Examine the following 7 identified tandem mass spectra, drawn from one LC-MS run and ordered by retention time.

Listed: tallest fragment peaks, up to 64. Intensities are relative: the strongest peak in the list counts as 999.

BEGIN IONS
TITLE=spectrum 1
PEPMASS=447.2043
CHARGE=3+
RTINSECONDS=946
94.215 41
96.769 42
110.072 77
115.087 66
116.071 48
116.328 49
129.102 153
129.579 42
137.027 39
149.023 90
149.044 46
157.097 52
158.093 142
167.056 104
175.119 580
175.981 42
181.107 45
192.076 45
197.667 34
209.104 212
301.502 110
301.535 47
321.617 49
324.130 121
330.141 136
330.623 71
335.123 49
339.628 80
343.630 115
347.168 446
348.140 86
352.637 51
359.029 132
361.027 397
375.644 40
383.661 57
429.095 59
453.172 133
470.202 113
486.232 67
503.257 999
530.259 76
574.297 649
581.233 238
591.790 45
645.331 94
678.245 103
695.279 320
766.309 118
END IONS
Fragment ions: y1 +R 175.119 | y3 +GD 347.168 | y5 +GV 503.257 | y6 +A 574.297 | y7 +A 645.331 | b2 +AH 209.104 | b3 +D 324.130 | b4 +E 453.172 | b5 +Q 581.233 | b6 +N 695.279 | b6 2+ 348.140 | b7 +A 766.309 | b7 2+ 383.661 | y1-NH3 158.093 | y3-NH3 330.141 | y5-NH3 486.232 | b6-NH3 678.245 | b6-NH3 2+ 339.628 | a2 181.107 | int GV-CO 129.102 | int GV 157.097 | immonium H 110.072
Top candidate: AHDEQNAAGVGDR
Conf.: confident, 99%
PTMs: none
Calculated mass: 1338.5913 Da
Organism: Streptomyces peucetius

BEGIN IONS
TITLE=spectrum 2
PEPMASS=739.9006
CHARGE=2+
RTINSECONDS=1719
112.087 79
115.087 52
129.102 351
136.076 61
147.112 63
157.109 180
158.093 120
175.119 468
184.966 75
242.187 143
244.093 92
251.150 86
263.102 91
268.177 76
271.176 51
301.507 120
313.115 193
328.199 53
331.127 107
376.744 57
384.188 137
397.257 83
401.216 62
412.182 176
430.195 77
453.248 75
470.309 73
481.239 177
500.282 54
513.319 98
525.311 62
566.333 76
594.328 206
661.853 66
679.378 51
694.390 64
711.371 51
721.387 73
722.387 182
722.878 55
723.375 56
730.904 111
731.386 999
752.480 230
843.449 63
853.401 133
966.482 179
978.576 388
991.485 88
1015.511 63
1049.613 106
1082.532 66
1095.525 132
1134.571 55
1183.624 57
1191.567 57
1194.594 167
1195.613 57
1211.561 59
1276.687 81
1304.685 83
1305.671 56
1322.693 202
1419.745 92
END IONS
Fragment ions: y1 +R 175.119 | y7 853.401 | y8 +I 966.482 | y9 +E 1095.525 | y10 +V 1194.594 | y11 +K 1322.693 | y11 2+ 661.853 | b4 513.319 | b7 +IGC[Carbamidomethyl] 843.449 | b9 +YQ 1134.571 | b11 +GL 1304.685 | y1-H2O 157.109 | y1-NH3 158.093 | y2-NH3 271.176 | y3-NH3 328.199 | y11-NH3 1305.671 | b2-NH3 268.177 | a11 1276.687 | prec-NH3 2+ 731.386 | immonium R-NH3 112.087 | immonium Y 136.076
Top candidate: RKVEIGC[Carbamidomethyl]YQGLR
Conf.: confident, 99%
PTMs: carbamidomethylation on C7
Calculated mass: 1477.7824 Da
Organism: Streptomyces peucetius

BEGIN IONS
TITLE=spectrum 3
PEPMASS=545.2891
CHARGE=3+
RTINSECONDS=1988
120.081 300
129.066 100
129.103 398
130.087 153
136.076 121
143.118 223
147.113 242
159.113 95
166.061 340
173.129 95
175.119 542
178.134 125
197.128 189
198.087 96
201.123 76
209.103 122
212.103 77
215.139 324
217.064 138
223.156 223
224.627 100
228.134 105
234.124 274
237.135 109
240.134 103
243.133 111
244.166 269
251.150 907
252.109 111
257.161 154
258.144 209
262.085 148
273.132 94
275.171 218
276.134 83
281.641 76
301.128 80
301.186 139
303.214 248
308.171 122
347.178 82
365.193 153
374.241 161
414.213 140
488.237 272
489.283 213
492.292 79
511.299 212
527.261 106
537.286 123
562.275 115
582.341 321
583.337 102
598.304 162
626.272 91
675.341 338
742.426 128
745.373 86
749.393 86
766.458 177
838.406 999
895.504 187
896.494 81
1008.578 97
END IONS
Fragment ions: y1 +K 147.113 | y2 +Q 275.171 | y3 +V 374.241 | y4 +H 511.299 | y5 +A 582.341 | y7 +AI 766.458 | y8 +E 895.504 | y9 +L 1008.578 | b2 +M[Oxidation]N 262.085 | b5 +LNH 626.272 | b10 2+ 562.275 | y1-H2O 129.103 | y1-NH3 130.087 | y2-H2O 257.161 | y2-NH3 258.144 | b2-CH4SO 198.087 | a3 347.178
Top candidate: M[Oxidation]NLNHLEAIAHVQK
Conf.: confident, 99%
PTMs: oxidation on M1
Calculated mass: 1632.8406 Da
Organism: Streptomyces peucetius

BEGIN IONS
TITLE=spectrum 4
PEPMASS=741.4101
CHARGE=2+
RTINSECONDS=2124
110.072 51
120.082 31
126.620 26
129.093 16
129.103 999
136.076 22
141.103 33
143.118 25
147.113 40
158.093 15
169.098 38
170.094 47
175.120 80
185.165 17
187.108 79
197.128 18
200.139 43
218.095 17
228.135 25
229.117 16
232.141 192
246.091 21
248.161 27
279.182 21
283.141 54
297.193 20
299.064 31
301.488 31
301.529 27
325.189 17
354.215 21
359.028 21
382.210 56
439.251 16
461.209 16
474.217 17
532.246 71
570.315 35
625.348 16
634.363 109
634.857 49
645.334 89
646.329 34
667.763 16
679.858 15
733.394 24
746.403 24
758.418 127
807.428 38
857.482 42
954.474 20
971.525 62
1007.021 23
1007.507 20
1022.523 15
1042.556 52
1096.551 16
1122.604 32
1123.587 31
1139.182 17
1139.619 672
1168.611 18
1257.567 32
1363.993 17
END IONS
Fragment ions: y1 +R 175.120 | y2 +G 232.141 | y4 +ND 461.209 | y5 +A 532.246 | y6 +I 645.334 | y7 +L 758.418 | y8 +V 857.482 | y9 +N 971.525 | y10 +A 1042.556 | y11 +P 1139.619 | y11 2+ 570.315 | y12 2+ +K 634.363 | y1-NH3 158.093 | y11-NH3 1122.604 | y12-H2O 2+ 625.348 | b3-H2O 325.189 | a2 187.108 | int PA-CO 141.103 | int PA 169.098 | int PAN 283.141 | int KPA 297.193 | int PANV 382.210
Top candidate: DVKPANVLIANDGR
Conf.: confident, 99%
PTMs: none
Calculated mass: 1480.7998 Da

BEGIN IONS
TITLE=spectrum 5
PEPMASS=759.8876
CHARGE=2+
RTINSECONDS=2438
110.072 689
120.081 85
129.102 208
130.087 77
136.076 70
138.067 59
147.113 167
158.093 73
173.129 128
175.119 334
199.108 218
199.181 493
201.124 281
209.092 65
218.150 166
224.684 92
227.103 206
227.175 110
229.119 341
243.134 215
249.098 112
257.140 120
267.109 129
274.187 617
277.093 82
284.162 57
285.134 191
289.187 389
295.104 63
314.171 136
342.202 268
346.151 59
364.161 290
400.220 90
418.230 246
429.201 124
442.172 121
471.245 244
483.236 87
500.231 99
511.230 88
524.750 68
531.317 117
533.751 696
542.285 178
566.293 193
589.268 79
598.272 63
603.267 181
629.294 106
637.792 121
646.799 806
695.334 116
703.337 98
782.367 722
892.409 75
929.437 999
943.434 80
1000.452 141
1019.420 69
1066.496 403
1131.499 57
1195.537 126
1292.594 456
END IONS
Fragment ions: y1 +R 175.119 | y2 +V 274.187 | y4 +YE 566.293 | y5 +E 695.334 | y6 +S 782.367 | y7 +F 929.437 | y8 +H 1066.496 | y8 2+ 533.751 | y9 +E 1195.537 | y9 2+ 598.272 | y10 +P 1292.594 | y10 2+ 646.799 | y11 2+ +L 703.337 | b2 +LL 227.175 | y1-NH3 158.093 | y8-H2O 2+ 524.750 | y9-H2O 2+ 589.268 | y10-H2O 2+ 637.792 | a2 199.181 | int PE-CO 199.108 | int EV-CO 201.124 | int PE-H2O 209.092 | int PE 227.103 | int EV 229.119 | int EH-H2O 249.098 | int HF-CO 257.140 | int EH 267.109 | int HF 285.134 | int PEH-H2O 346.151 | int PEH 364.161 | int PEHF 511.230 | immonium H 110.072 | immonium F 120.081 | immonium Y 136.076
Top candidate: LLPEHFSEYEVR
Conf.: confident, 99%
PTMs: none
Calculated mass: 1517.7514 Da

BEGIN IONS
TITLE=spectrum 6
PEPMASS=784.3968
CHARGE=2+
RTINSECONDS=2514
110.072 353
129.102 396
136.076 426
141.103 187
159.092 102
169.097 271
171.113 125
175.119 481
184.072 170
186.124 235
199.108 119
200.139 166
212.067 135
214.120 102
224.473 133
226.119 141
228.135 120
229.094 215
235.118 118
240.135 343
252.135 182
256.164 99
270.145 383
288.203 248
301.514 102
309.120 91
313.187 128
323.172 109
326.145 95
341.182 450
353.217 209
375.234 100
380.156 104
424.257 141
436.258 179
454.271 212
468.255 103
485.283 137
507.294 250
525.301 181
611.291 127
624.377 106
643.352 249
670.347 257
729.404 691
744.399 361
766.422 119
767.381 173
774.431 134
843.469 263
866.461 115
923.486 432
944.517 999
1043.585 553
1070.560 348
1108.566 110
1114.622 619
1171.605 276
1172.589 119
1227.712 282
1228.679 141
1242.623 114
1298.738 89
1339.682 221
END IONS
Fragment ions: y1 +R 175.119 | y2 +L 288.203 | y3 +S 375.234 | y6 +PAW 729.404 | y7 +H 866.461 | y8 +G 923.486 | y9 +F 1070.560 | y10 +T 1171.605 | y11 +A 1242.623 | y12 +P 1339.682 | y12 2+ 670.347 | b2 +NN 229.094 | b3 +P 326.145 | b2-NH3 212.067 | b3-NH3 309.120 | b4-NH3 380.156 | int PAT-H2O 252.135 | int PAT 270.145 | int PATFGH 611.291 | immonium H 110.072 | immonium W 159.092
Top candidate: NNPATFGHPAWSLR
Conf.: confident, 99%
PTMs: none
Calculated mass: 1566.7692 Da
Organism: Streptomyces peucetius

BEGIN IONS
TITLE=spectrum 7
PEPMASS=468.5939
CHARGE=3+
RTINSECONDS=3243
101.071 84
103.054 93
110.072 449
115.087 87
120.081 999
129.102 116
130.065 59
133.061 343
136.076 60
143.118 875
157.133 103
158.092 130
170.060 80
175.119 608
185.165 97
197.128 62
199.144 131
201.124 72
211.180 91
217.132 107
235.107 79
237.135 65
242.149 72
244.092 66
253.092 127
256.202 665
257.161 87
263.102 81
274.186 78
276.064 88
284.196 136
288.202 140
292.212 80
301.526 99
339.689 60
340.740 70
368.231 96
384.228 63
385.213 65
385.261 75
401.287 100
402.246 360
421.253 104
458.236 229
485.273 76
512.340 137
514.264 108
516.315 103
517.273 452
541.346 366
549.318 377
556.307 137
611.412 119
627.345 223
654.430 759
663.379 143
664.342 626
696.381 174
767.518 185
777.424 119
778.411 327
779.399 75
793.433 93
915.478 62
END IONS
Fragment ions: y1 +R 175.119 | y2 +V 274.186 | y3 +Q 402.246 | y4 +D 517.273 | y5 +F 664.342 | y6 +L 777.424 | b5 485.273 | b6 +A 556.307 | b7 +A 627.345 | y1-NH3 158.092 | y2-NH3 257.161 | int GAI 242.149 | immonium Q 101.071 | immonium F 120.081
Top candidate: DKGAIAALFDQVR
Conf.: confident, 99%
PTMs: none
Calculated mass: 1402.7569 Da
Organism: Streptomyces peucetius

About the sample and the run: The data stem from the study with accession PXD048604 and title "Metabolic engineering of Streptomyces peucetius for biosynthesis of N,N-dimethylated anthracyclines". The analysed material came from Streptomyces peucetius subsp. caesius. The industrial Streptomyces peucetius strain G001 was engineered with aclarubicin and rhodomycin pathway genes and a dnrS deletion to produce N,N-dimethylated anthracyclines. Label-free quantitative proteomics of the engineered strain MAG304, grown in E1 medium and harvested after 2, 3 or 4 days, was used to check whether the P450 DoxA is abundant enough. Peptides were generated by digestion with trypsin. Instrument: Q Exactive HF (fragmentation by HCD).